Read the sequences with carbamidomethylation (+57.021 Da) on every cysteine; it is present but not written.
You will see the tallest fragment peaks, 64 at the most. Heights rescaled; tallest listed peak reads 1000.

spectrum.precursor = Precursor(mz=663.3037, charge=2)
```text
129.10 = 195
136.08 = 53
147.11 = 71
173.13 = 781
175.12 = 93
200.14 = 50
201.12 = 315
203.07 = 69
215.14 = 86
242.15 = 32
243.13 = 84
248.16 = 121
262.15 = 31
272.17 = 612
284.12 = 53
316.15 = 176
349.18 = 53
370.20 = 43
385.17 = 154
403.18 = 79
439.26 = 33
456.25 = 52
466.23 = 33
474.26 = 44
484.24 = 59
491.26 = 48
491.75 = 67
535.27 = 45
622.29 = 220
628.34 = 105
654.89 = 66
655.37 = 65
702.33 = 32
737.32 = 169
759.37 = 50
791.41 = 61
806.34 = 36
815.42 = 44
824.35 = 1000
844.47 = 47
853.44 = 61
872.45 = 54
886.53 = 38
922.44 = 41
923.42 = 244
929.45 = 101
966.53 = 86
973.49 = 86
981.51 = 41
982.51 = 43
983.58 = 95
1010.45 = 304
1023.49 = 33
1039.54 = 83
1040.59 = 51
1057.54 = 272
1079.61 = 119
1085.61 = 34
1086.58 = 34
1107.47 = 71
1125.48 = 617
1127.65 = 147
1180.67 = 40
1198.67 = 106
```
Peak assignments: y1 +R 175.12, y2 +S 262.15, y3 +S 349.18, y4 +W 535.27, y5 +S 622.29, y6 +D 737.32, y7 +S 824.35, y8 +V 923.42, y9 +S 1010.45, y10 +D 1125.48, b2 +SL 201.12, b3 +D 316.15, b4 +S 403.18, y7-18 806.34, y10-18 1107.47, b4-18 385.17, b5-18 484.24, a2 173.13, DS internal 203.07
Candidate: SLDSVSDSWSSR [high, 99%]
Molecular formula: C54H84N16O23; Monoisotopic mass: 1324.5895 Da; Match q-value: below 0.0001; Residues the ladder does not order: S1-L2

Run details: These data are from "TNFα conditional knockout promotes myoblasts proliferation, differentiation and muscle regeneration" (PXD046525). The sample was sourced from Mus musculus. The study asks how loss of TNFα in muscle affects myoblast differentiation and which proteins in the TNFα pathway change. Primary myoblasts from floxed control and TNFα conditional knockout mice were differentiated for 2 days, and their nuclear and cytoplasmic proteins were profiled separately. The sample: material: primary myoblasts; genotype: floxed control (Tnf flox); time: 2 days differentiation; extract: nuclear protein fraction. Digestion was done with trypsin. Note that the data were acquired on Orbitrap Exploris 480 with HCD fragmentation.